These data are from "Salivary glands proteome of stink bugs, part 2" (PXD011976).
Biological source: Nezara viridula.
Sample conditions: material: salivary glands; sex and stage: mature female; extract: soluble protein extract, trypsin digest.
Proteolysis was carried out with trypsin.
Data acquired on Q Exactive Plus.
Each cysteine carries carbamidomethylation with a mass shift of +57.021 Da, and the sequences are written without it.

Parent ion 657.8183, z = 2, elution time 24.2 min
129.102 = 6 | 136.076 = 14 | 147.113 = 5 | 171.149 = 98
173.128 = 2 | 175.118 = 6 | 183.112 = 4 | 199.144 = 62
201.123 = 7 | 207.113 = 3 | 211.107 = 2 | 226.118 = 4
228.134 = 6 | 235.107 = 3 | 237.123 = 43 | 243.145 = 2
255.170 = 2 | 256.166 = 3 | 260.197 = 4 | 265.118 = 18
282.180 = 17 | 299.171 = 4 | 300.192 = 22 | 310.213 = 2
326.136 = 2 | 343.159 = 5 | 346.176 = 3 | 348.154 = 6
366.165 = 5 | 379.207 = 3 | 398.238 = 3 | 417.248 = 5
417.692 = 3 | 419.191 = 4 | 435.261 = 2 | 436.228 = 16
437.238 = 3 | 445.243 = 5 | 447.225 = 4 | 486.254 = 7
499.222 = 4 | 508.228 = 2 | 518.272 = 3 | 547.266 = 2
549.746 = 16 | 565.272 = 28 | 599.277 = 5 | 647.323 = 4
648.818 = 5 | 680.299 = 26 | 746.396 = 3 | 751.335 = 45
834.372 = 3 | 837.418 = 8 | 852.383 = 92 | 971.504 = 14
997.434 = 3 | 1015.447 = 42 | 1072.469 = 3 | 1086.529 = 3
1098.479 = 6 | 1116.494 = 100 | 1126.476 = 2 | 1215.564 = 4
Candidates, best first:
#1 VVTYTADEGGFR 0.99
PTMs: none | Elemental formula: C58H87N15O20 | Theoretical neutral mass: 1313.6252 Da | Cleavages seen: 10 of 11 | Source protein: Uncharacterized protein (NEZAVI_LOCUS1858, A0A9P0E650) | Location: 66-77 | Organism: Nezara viridula | Measured neutral mass: 1313.622 Da
Fragment matches:
129.102 = 6 unassigned | 136.076 = 14 imm. Y | 147.113 = 5 unassigned | 171.149 = 98 a2
173.128 = 2 int(VT-CO) | 175.118 = 6 y1 | 183.112 = 4 int(VT-H2O) | 199.144 = 62 b2
201.123 = 7 int(VT) | 207.113 = 3 unassigned | 211.107 = 2 unassigned | 226.118 = 4 unassigned
228.134 = 6 unassigned | 235.107 = 3 unassigned | 237.123 = 43 int(TY-CO) | 243.145 = 2 unassigned
255.170 = 2 unassigned | 256.166 = 3 unassigned | 260.197 = 4 unassigned | 265.118 = 18 int(TY)
282.180 = 17 b3-H2O | 299.171 = 4 unassigned | 300.192 = 22 b3 | 310.213 = 2 unassigned
326.136 = 2 unassigned | 343.159 = 5 unassigned | 346.176 = 3 unassigned | 348.154 = 6 int(TYT-H2O)
366.165 = 5 int(TYT) | 379.207 = 3 y3 | 398.238 = 3 unassigned | 417.248 = 5 unassigned
417.692 = 3 y8-H2O++ | 419.191 = 4 unassigned | 435.261 = 2 unassigned | 436.228 = 16 y4
437.238 = 3 unassigned | 445.243 = 5 b4-H2O | 447.225 = 4 unassigned | 486.254 = 7 unassigned
499.222 = 4 y9-H2O++ | 508.228 = 2 y9++ | 518.272 = 3 unassigned | 547.266 = 2 y5-H2O
549.746 = 16 y10-H2O++ | 565.272 = 28 y5 | 599.277 = 5 y11-H2O++ | 647.323 = 4 unassigned
648.818 = 5 prec-H2O++ | 680.299 = 26 y6 | 746.396 = 3 unassigned | 751.335 = 45 y7
834.372 = 3 y8-H2O | 837.418 = 8 unassigned | 852.383 = 92 y8 | 971.504 = 14 unassigned
997.434 = 3 y9-H2O | 1015.447 = 42 y9 | 1072.469 = 3 unassigned | 1086.529 = 3 unassigned
1098.479 = 6 y10-H2O | 1116.494 = 100 y10 | 1126.476 = 2 unassigned | 1215.564 = 4 y11
Likely co-fragmented peptide: LNDPQVEEELK/2 at m/z 657.33, with 147.11 -> y1 | 228.13 -> b2 | 260.20 -> y2 | 343.16 -> b3 | 647.32 -> y5 | 746.40 -> y6 | 971.50 -> y8 | 1086.53 -> y9